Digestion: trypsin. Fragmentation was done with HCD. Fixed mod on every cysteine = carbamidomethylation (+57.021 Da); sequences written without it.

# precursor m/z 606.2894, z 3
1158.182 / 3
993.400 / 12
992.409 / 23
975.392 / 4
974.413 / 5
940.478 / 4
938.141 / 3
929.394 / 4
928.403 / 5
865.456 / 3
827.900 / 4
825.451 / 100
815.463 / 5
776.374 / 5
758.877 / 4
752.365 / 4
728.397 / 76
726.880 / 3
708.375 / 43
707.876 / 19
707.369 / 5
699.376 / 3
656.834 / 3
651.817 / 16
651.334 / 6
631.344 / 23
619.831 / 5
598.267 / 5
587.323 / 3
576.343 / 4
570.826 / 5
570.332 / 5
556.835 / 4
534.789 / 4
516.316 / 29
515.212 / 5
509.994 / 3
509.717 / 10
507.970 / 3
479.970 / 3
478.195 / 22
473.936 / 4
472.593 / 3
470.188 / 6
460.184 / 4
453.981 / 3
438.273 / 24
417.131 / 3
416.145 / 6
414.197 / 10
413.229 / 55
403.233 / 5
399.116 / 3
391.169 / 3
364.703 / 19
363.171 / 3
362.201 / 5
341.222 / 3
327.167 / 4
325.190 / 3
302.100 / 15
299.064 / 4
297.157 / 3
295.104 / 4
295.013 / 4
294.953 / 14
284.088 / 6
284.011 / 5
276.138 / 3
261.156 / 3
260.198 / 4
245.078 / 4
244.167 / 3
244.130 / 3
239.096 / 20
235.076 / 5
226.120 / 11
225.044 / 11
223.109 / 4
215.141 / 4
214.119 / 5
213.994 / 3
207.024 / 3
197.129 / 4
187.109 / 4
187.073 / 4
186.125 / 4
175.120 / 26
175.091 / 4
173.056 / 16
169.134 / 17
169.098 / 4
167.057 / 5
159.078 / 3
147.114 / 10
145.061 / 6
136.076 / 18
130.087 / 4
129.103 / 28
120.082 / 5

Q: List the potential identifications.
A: DGENVSM[+15.9949]KDPPDLLDR 0.99

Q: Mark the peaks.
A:
175.120 y1
403.233 y3
516.316 y4
631.344 y5
728.397 y6
364.703 y6 2+
825.451 y7
413.229 y7 2+
940.478 y8
534.789 y9 2+
173.056 b2
302.100 b3
416.145 b4
515.212 b5
992.409 b9
284.088 b3-H2O
399.116 b4-NH3
928.403 b9-CH4SO
145.061 a2
159.078 int(GE-CO)
169.098 int(VS-H2O)
186.125 int(NV-CO)
187.073 int(GE)
187.109 int(VS)
214.119 int(NV)
235.076 int(SM[+15.9949])
244.130 int(KD)
276.138 int(M[+15.9949]K)
363.171 int(SM[+15.9949]K)
391.169 int(M[+15.9949]KD)
651.334 int(PPDLLD)

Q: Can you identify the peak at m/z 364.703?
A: The annotation at m/z 364.703 is y6 2+, which stands for the last 6 residues (PDLLDR), charge 2+.